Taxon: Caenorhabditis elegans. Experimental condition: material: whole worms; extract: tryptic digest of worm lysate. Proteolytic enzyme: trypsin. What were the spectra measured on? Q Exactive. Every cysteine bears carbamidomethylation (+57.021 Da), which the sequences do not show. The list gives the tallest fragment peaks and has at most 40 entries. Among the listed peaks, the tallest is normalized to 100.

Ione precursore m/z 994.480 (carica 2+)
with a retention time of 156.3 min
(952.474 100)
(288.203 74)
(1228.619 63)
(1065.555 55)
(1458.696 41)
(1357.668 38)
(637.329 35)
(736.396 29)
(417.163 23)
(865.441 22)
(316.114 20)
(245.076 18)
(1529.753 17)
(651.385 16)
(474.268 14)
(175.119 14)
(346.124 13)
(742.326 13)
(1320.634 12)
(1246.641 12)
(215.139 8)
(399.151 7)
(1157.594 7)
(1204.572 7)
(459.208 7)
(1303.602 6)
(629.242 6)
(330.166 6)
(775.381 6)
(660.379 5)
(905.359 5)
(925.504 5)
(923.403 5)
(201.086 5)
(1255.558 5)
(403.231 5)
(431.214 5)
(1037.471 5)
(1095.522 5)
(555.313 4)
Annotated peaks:
y1 +R 175.119
y2 +I 288.203
y3 +D 403.231
y4 +A 474.268
y5 +Y 637.329
y6 +V 736.396
y7 +E 865.441
y8 +S 952.474
y9 +I 1065.555
y10 +Y 1228.619
y11 +E 1357.668
y12 +T 1458.696
y13 +A 1529.753
b2 +LT 215.139
b3 +D 330.166
b4 +E 459.208
b8 923.403
b7-H2O 742.326
a4 431.214
EA internal 201.086
DE internal 245.076
DEA internal 316.114
TDE internal 346.124
TDEA internal 417.163
Assignment: LTDEATEYISEVYADIR
Probability correct: 0.99
Competing matches: -
Modifications: none
Elemental formula: C87H134N20O33
Monoisotopic mass: 1986.9422 Da
Matched intensity: 85%
Bonds covered: 15 of 16
From protein: DNA replication licensing factor MCM3 (mcm-3, Q9XVR7)
Protein's organism: Caenorhabditis elegans
Observed mass: 1986.945 Da